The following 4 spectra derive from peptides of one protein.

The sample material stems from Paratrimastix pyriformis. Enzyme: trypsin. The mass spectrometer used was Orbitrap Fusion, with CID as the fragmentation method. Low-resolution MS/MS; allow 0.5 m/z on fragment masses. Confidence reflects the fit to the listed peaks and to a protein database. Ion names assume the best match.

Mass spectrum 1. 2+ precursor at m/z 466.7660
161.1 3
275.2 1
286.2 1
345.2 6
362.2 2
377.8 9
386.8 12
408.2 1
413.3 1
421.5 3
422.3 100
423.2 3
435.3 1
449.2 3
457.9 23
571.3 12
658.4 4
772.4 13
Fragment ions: 161.1 [y2 +AA]; 275.2 [y3 +N]; 345.2 [b1 +(tmt)-D]; 571.3 [b3 +IL]; 658.4 [b4 +S]; 772.4 [b5 +N]; 457.9 [precursor-H2O++]
Suggested sequence: (tmt)-DILSNAA
Assignment confidence: almost certain

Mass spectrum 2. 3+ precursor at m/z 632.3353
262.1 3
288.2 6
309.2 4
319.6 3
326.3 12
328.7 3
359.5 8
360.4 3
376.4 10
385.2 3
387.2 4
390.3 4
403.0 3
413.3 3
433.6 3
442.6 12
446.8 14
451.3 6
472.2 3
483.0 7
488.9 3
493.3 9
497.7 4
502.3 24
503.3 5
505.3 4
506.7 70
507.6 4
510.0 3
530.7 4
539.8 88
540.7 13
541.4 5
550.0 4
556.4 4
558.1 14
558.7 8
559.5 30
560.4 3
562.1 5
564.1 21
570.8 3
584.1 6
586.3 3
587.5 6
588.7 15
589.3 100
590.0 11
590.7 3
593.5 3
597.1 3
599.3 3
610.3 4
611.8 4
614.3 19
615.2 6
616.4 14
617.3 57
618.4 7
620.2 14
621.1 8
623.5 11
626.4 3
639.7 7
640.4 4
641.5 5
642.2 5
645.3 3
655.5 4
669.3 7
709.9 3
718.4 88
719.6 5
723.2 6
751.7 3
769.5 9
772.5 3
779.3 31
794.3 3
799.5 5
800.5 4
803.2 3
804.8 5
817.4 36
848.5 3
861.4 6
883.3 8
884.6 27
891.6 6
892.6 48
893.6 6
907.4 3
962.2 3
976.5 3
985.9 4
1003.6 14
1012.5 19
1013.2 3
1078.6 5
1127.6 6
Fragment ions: 262.1 [y2 +SR]; 617.3 [y5 +PEE]; 718.4 [y6 +T]; 1003.6 [y8 +WV]; 558.7 [y9++ +I]; 616.4 [b4]; 779.3 [b5 +Y]; 892.6 [b6 +I]; 446.8 [b6++]; 1078.6 [b7 +W]; 539.8 [b7++]; 589.3 [b8++ +V]; 493.3 [y8-H2O++]; 502.3 [y8++ or y4-H2O]; 817.4 [y7 or b12++]; 618.4 [y5 isotope]; 893.6 [b6 isotope]
Suggested sequence: (tmt)-AAMLYIWVTPEESR
Assignment confidence: almost certain

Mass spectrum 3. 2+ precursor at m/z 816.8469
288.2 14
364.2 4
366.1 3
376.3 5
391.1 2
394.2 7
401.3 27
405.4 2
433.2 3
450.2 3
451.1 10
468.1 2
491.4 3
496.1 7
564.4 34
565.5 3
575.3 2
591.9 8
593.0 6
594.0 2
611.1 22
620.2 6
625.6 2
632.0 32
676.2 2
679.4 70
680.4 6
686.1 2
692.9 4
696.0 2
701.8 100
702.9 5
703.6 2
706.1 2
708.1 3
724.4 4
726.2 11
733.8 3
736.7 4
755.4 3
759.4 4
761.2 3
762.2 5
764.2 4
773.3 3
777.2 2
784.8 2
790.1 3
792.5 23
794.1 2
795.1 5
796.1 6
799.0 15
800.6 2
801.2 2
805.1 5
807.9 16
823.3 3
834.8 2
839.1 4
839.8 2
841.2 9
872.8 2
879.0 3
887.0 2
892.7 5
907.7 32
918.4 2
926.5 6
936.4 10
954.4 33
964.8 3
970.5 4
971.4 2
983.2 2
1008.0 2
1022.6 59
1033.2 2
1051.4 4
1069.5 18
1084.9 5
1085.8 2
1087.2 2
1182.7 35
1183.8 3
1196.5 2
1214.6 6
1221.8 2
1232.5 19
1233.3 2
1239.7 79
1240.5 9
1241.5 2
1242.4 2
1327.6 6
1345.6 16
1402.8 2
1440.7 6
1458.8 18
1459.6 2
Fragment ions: 288.2 [y2 +LR]; 401.3 [y3 +L]; 564.4 [y4 +Y]; 679.4 [y5 +D]; 792.5 [y6 +I]; 907.7 [y7 +D]; 1022.6 [y8 +D]; 1182.7 [y9 +C(cam)]; 591.9 [y9++]; 1239.7 [y10 +G]; 1402.8 [y11 +Y]; 701.8 [y11++]; 394.2 [b3 +DDY]; 451.1 [b4 +G]; 611.1 [b5 +C(cam)]; 726.2 [b6 +D]; 841.2 [b7 +D]; 954.4 [b8 +I]; 1069.5 [b9 +D]; 1232.5 [b10 +Y]; 1345.6 [b11 +L]; 1458.8 [b12 +L]; 376.3 [b3-H2O]; 433.2 [b4-H2O]; 823.3 [b7-H2O]; 936.4 [b8-H2O]; 1051.4 [b9-H2O]; 1214.6 [b10-H2O]; 1327.6 [b11-H2O]; 1440.7 [b12-H2O]; 366.1 [a3]; 807.9 [precursor-H2O++]; 565.5 [y4 isotope]; 680.4 [y5 isotope]; 1183.8 [y9 isotope]; 1240.5 [y10 isotope]; 1459.6 [b12 isotope]
Suggested sequence: DDYGC(cam)DDIDYLLR
Assignment confidence: almost certain

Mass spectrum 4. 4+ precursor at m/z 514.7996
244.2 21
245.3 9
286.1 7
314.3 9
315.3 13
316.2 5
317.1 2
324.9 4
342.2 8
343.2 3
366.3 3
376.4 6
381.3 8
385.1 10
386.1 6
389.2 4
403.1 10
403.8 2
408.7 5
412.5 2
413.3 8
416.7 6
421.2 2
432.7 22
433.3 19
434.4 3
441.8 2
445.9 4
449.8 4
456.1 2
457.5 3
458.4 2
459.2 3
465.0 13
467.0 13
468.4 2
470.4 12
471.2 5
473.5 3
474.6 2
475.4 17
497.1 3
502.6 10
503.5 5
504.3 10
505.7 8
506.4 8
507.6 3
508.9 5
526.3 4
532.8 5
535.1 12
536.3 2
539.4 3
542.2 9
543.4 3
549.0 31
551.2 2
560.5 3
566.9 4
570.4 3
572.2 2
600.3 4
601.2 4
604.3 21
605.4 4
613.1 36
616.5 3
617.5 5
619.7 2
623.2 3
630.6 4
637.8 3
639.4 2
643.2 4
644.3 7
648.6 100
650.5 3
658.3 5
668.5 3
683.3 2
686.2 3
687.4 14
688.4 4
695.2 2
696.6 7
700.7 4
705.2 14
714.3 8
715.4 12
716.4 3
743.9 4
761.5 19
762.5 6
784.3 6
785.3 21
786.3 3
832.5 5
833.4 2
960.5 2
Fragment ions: 433.3 [y2 +GK(tmt)]; 570.4 [y3 +H]; 342.2 [y4++ +L]; 475.4 [y6++ +HE]; 549.0 [y7++ +F]; 613.1 [y8++ +Q]; 648.6 [y9++ +A]; 432.7 [y9+++]; 705.2 [y10++ +L]; 470.4 [y10+++]; 960.5 [b7]; 687.4 [b10++ +FHE]; 542.2 [b12+++ +LH]; 761.5 [b5 or y11++]; 434.4 [y2 isotope]
Suggested sequence: (tmt)-FTGLLAQFHELHGK(tmt)
Assignment confidence: almost certain

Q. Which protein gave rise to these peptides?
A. Uncharacterized protein (PAPYR_6440, A0ABQ8UF94).

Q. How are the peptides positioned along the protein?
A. DILSNAA (203-209), AAMLYIWVTPEESR (208-221), DDYGCDDIDYLLR (248-260), FTGLLAQFHELHGK (318-331).

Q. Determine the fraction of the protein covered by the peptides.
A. 14% coverage, from 46 of 332 residues.